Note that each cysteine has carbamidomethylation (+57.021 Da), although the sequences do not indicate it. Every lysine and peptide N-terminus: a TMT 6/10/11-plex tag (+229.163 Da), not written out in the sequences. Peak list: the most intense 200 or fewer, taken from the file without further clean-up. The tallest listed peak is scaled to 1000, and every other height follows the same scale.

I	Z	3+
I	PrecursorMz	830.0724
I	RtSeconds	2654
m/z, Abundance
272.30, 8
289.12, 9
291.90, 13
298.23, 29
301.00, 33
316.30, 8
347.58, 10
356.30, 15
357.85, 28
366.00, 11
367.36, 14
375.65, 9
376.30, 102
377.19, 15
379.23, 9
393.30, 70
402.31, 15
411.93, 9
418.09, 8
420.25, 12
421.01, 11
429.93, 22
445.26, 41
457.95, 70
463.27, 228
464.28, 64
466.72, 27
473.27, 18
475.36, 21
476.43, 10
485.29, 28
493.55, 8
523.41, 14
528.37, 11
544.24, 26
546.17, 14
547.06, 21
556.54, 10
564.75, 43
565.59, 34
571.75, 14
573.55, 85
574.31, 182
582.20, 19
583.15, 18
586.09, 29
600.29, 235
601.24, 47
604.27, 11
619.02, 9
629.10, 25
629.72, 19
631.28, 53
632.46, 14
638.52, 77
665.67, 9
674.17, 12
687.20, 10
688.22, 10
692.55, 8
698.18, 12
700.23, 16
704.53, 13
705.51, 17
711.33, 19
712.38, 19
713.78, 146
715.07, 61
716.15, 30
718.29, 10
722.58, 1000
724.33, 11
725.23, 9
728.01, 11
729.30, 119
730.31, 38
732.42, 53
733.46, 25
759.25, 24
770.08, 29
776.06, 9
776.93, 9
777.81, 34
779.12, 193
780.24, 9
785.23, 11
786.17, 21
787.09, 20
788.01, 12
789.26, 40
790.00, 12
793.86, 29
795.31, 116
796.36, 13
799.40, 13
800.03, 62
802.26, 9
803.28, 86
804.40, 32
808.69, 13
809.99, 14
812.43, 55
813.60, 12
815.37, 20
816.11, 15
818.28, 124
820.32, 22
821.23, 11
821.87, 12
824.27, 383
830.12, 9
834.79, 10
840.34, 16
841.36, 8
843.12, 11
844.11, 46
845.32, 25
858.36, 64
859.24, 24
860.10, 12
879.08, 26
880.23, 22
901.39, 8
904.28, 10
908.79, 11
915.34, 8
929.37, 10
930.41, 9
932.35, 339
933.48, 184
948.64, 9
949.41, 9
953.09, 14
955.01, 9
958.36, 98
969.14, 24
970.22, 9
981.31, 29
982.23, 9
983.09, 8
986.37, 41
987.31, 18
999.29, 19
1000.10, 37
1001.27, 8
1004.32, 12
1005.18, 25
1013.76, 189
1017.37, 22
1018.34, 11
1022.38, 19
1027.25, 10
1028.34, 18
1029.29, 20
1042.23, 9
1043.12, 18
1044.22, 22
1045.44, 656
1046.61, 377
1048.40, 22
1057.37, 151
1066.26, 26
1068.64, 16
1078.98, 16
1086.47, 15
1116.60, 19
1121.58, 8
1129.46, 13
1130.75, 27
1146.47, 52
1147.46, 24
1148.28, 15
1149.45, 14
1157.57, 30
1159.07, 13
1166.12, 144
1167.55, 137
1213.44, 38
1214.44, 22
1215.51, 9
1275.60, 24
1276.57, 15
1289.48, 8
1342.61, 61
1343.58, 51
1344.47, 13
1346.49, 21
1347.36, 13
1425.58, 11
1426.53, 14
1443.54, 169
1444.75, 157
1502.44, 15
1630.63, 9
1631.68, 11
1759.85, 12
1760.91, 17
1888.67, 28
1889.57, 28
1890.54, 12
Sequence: SQEGTAEIPAECQEEHSK, probability 99%
Chemical formula: C97[13C]8H168N26[15N]2O39S | Calculated mass: 2487.1953 Da | Source protein: 182 kDa tankyrase-1-binding protein (Tnks1bp1, P58871) | Position in protein: 220-237 | Species: Mus musculus | Observed mass: 2487.195 Da
Assigned peaks: [(376.30, "y1"), (377.19, "y1 13C"), (463.27, "y2"), (464.28, "y2 13C"), (573.55, "y7^2"), (600.29, "y3"), (601.24, "y3 13C"), (631.28, "b4"), (632.46, "b4 13C"), (713.78, "y10-NH3^2 or y10-H2O^2"), (722.58, "y10^2"), (729.30, "y4"), (730.31, "y4 13C"), (732.42, "b5"), (733.46, "b5 13C"), (779.12, "y11^2"), (803.28, "b6"), (804.40, "b6 13C"), (824.27, "prec-H2O^3"), (858.36, "y5"), (859.24, "y5 13C"), (932.35, "b7"), (933.48, "b7 13C"), (958.36, "y15^2"), (986.37, "y6"), (987.31, "y6 13C"), (1045.44, "b8"), (1046.61, "b8 13C"), (1057.37, "b17^2"), (1146.47, "y7"), (1147.46, "y7 13C"), (1213.44, "b10"), (1214.44, "b10 13C"), (1275.60, "y8"), (1276.57, "y8 13C"), (1342.61, "b11"), (1343.58, "b11 13C"), (1346.49, "y9"), (1347.36, "y9 13C"), (1443.54, "y10"), (1888.67, "b15"), (1889.57, "b15 13C")]

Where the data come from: Sample species: Mus musculus. Digest: trypsin. Ion dissociation was performed by CID. Fragments were measured at unit resolution, so match them within 0.5 m/z.